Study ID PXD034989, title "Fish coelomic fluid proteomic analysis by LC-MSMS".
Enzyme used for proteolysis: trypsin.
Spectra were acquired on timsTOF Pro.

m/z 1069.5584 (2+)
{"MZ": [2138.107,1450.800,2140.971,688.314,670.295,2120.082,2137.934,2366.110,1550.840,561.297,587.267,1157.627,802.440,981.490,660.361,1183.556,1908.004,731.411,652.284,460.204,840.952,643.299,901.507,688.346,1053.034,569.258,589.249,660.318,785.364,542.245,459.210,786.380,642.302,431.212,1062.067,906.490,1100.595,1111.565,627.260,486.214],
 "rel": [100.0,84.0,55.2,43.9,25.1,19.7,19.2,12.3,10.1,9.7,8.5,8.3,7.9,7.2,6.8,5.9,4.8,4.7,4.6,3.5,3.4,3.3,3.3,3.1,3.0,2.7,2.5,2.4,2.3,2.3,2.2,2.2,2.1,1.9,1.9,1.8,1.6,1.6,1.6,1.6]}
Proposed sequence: TEVEQTPPVGAQVAAVQQGTK
Probability correct: 99%
Elemental formula: C91H152N26O33
Precursor error: +0.3 ppm
Backbone bonds with an ion: 12 of 20
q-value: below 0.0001
From protein: C-type MBL-2 protein (mbl, Q4LAN6)
Matched peaks: 431.212 is a4; 459.210 is b4; 561.297 is y5; 569.258 is b5-H2O; 587.267 is b5; 660.318 is a6; 660.361 is y6; 670.295 is b6-H2O; 688.314 is b6; 731.411 is y7; 785.364 is b7; 802.440 is y8; 901.507 is y9; 981.490 is b9; 1100.595 is y11; 1157.627 is y12; 1450.800 is y15; 1908.004 is y19; 2138.107 is precursor